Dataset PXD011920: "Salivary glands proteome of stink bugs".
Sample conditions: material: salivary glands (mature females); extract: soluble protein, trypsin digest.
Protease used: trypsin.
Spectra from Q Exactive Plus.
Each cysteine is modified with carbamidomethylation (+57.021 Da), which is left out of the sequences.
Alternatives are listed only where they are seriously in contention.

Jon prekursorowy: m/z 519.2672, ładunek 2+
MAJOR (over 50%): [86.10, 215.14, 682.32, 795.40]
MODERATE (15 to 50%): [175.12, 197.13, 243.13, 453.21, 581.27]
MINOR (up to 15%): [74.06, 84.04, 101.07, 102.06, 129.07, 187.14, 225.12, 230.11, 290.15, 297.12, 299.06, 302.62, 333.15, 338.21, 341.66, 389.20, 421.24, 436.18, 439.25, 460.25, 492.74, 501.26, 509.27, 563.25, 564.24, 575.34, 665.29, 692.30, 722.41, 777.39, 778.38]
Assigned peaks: 175.12 -> y(1), 290.15 -> y(2), 453.21 -> y(3), 581.27 -> y(4), 682.32 -> y(5), 341.66 -> y(5)^2+, 795.40 -> y(6), 243.13 -> b(2), 436.18 -> y(3)-NH3, 563.25 -> y(4)-H2O, 564.24 -> y(4)-NH3, 665.29 -> y(5)-NH3, 333.15 -> y(5)-NH3^2+, 777.39 -> y(6)-H2O, 778.38 -> y(6)-NH3, 389.20 -> y(6)-H2O^2+, 225.12 -> b(2)-H2O, 338.21 -> b(3)-H2O, 439.25 -> b(4)-H2O, 102.06 -> a(1), 215.14 -> a(2), 230.11 -> int. TQ, 74.06 -> immonium T, 84.04 -> immonium E-H2O, 86.10 -> immonium L/I, 101.07 -> immonium Q
Best match: EILTQYDR [0.99]
Modifications: none; Elemental formula: C45H72N12O16; Theoretical neutral mass: 1036.5189 Da; Mass error: +0.9 ppm; Backbone bonds with an ion: 6 of 7; Observed mass: 1036.520 Da